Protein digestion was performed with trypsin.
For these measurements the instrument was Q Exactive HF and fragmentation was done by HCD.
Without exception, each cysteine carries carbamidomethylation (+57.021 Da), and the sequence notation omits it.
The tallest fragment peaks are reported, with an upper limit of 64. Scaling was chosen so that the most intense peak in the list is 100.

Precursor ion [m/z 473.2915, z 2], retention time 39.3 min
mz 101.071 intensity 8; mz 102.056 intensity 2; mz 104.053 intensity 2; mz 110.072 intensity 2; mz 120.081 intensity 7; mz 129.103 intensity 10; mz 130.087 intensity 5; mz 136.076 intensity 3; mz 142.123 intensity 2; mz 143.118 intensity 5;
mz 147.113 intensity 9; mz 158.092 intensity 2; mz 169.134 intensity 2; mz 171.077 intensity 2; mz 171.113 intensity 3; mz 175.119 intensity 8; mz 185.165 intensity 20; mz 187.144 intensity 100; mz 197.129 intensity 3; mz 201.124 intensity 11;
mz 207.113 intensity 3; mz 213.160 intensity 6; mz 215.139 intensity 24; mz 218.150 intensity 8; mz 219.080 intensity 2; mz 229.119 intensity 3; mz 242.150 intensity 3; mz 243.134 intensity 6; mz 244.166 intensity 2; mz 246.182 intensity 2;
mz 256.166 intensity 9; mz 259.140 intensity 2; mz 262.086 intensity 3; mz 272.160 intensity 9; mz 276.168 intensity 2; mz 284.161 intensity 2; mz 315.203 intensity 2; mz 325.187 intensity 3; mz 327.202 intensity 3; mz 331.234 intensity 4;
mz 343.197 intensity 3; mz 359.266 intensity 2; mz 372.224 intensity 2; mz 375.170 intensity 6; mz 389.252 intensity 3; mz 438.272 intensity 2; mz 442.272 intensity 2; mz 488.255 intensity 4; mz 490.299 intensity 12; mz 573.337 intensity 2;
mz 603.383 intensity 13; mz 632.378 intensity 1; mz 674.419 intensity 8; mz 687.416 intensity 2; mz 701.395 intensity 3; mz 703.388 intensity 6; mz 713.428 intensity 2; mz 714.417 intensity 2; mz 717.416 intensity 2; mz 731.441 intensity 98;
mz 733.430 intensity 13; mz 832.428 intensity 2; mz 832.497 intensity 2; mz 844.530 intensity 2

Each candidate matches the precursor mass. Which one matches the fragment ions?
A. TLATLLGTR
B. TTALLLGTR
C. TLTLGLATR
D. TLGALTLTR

Final answer: D, TLGALTLTR.

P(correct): 99%
Labelled peaks:
int. LG-28 143.118
y1-17 158.092
int. LG 171.113
y1 175.119
a2 187.144
b2-18 197.129
b2 215.139
int. LGA 242.150
a3 244.166
y2-17 259.140
b3 272.160
y2 276.168
a4 315.203
b4-18 325.187
b4 343.197
y3-17 372.224
y3 389.252
b5-18 438.272
y4 490.299
y5 603.383
y6 674.419
y7-18 713.428
y7-17 714.417
y7 731.441
y8 844.530